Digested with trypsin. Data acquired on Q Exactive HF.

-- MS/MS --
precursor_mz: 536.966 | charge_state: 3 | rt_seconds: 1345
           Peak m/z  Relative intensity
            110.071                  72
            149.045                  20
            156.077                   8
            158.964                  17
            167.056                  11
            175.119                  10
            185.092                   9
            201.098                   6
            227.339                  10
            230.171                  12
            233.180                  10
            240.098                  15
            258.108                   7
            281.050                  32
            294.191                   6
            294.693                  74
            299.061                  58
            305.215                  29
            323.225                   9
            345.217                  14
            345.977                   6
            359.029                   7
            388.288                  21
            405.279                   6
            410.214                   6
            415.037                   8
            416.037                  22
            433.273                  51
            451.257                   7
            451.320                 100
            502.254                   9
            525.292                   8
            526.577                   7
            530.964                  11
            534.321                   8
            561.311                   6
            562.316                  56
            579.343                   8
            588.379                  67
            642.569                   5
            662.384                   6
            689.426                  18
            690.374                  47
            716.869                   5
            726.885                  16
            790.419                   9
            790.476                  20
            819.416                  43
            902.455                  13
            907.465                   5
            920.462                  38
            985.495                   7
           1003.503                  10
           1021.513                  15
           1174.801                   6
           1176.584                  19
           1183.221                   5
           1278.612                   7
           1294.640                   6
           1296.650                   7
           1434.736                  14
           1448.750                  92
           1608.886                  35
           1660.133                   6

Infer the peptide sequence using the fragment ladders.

For the precursor at m/z 536.966 in charge state 3+, the neutral mass is 1607.876 Da.

The y series goes from the C-terminus, and its starting value is water plus a proton (19.018):
y1 451.320: +432.302 = K(+304.21)
y2 588.379: +137.059 = H
y3 689.426: +101.047 = T
y4 790.476: +101.050 = T
MH+ minus the last y ion: 818.41 = a gap (residues unknown)

b series | from N-terminus | start H+ (1.007):
b1 433.273: +432.266 = Q with the terminal +304.21
b2 562.316: +129.043 = E
b3 690.374: +128.058 = Q
b4 819.416: +129.042 = E
b5 920.462: +101.046 = T
b6 1021.513: +101.051 = T
Remaining mass between the last b ion and MH+ - H2O: 569.36 = a gap that fits H + K(+304.21) (order open)

The match is [TMTpro]-QEQETTHK[TMTpro] (calculated mass 1607.876 Da).

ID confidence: near certain
Fragment ions:
451.32	y1
294.69	y2^2
110.07	Imm-H
588.38	y2
562.32	b2
433.27	b1
690.37	b3
819.42	b4
920.46	b5
1608.89	precursor
305.22	whole tag
790.48	y4
689.43	y3
1021.51	b6
240.10	EQ-H2O internal
345.22	y3^2
902.46	b5-H2O
530.96	precursor-H2O^3
1003.50	b6-H2O
534.32	a2
258.11	EQ internal
451.26	y5-H2O^2
662.38	a3
405.28	a1